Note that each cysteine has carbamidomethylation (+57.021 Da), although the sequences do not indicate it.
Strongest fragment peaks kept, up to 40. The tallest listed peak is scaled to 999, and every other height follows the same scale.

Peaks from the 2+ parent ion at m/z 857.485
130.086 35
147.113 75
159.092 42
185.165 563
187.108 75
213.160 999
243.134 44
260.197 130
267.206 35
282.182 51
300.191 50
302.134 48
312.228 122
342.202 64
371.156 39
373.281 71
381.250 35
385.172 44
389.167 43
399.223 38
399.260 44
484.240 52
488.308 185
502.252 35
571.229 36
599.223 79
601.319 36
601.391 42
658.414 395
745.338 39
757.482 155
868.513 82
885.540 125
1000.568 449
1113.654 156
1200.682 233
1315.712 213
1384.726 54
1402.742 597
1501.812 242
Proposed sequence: VLVSDSIDQVGIDILK
P(correct): 0.99
Modified residues: none
Molecular formula: C76H132N18O26
Monoisotopic mass: 1712.9560 Da
Bonds covered: 14 of 15
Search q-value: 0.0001
Order not fixed by the main ion series: V1-L2
Peaks accounted for: 213.160 (b2); 1402.742 (y13); 185.165 (a2); 1000.568 (y9); 658.414 (y6); 1501.812 (y14); 1200.682 (y11); 1315.712 (y12); 488.308 (y4); 1113.654 (y10); 757.482 (y7); 260.197 (y2); 885.540 (y8); 312.228 (b3); 868.513 (y8-NH3); 147.113 (y1); 187.108 (int(VS)); 373.281 (y3); 342.202 (int(IDI)); 1384.726 (y13-H2O); 282.182 (int(LVS-H2O)); 300.191 (int(LVS)); 302.134 (int(VSD)); 399.260 (b4); 389.167 (int(VSDS)); 601.391 (y5); 399.223 (int(GIDI)); 601.319 (b6); 381.250 (b4-H2O); 130.086 (y1-NH3)

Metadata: Species of origin: Synechocystis sp. PCC 6803 substr. GT-I. Experimental condition: strain: PCC 6803 substrain GT-I; material: cells; medium: BG-11; setting: turbidostat photobioreactor, artificial day-night light regime, 7% CO2. Cleaved with trypsin. Fragmentation was carried out by HCD, with Q Exactive HF as the instrument.